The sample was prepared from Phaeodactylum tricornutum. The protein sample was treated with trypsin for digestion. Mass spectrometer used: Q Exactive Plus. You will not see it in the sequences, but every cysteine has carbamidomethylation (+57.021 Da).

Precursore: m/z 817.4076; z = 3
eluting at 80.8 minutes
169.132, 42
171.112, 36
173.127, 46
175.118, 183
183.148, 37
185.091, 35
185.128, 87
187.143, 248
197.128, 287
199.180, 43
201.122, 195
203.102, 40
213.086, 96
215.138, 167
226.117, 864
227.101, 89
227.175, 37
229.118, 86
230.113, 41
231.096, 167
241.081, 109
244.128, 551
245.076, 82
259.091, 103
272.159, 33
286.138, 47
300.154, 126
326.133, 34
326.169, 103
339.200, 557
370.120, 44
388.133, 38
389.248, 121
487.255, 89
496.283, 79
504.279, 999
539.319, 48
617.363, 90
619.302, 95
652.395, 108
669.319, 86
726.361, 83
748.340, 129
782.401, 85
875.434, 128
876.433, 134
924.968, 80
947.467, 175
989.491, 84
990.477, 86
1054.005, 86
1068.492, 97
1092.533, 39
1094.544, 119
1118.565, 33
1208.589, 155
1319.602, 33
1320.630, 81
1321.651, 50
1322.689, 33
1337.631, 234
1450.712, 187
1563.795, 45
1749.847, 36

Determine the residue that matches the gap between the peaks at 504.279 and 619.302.
The gap comes to 115.023. The residue that fits is aspartate (D), residue mass 115.027.

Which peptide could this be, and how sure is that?
LTEEEVDALIENFAKEDDLTR (0.90)

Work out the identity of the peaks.
175.12 = y1+; 185.13 = AL internal; 187.14 = a2+; 197.13 = b2-H2O+; 199.18 = LI-CO internal; 201.12 = EV-CO internal; 203.10 = TE-CO internal; 213.09 = TE-H2O internal; 215.14 = b2+; 227.18 = LI internal; 229.12 = EV internal; 231.10 = TE internal; 241.08 = EE-H2O internal; 244.13 = y4-NH3++; 245.08 = ED internal; 259.09 = EE internal; 286.14 = VDA internal; 300.15 = DAL internal; 326.17 = b3-H2O+; 370.12 = EEE-H2O internal; 388.13 = EEE internal; 389.25 = y3+; 487.26 = y4-NH3+; 504.28 = y4+; 619.30 = y5+; 669.32 = y11++; 748.34 = y6+; 782.40 = y13++; 875.43 = y15++; 876.43 = y7+; 924.97 = y16++; 947.47 = y8+; 989.49 = y17++; 1054.01 = y18++; 1094.54 = y9+; 1208.59 = y10+; 1319.60 = y11-H2O+; 1337.63 = y11+; 1450.71 = y12+; 1563.80 = y13+; 1749.85 = y15+

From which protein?
Uncharacterized protein (PTTT1_LOCUS26136, A0A8J9TNI0), residues 26 to 46.

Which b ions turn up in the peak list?
b2.